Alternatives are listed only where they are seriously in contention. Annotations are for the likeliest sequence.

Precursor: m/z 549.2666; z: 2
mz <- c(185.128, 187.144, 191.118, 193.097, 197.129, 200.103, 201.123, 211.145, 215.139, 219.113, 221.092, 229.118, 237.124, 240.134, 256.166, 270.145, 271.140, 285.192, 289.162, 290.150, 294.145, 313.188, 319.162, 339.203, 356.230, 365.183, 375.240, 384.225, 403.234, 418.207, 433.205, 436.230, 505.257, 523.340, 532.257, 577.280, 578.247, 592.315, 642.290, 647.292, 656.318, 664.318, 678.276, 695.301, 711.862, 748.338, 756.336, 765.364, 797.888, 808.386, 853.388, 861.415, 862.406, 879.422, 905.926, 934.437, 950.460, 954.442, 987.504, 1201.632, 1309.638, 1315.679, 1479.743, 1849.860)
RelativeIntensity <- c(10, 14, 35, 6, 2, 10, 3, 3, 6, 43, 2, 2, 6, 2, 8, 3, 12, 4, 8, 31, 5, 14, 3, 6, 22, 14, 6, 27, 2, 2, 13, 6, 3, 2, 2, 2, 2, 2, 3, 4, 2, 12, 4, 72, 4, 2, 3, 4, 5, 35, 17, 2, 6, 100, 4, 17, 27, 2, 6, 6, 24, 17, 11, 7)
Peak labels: y(3) = 319.162 | y(4) = 433.205 | y(6) = 695.301 | y(7) = 808.386 | y(8) = 879.422 | y(9) = 950.460 | b(2) = 219.113 | b(3) = 290.150 | b(4) = 403.234 | y(6)-NH3 = 678.276 | y(8)-H2O = 861.415 | a(2) = 191.118 | a(4) = 375.240 | int AI = 185.128 | int AAI = 256.166
Shortlist:
1. FAAIFDNGDK	99%
Mods: none; Precursor error: -0.3 ppm; Intensity explained: 53%; Bonds covered: 6 of 9; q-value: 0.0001; Organism: Saccharomyces cerevisiae; Precursor neutral mass: 1096.519 Da; Order not shown by the fragments: F5-D6, G8-K10

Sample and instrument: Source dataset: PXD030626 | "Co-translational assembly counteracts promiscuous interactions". The material is from Saccharomyces cerevisiae. Conditions of this sample: material: affinity pull-down eluate. Proteins were proteolysed with trypsin. Instrument | Orbitrap Fusion Lumos. Charge deconvolution was applied to those fragments whose charge was readable.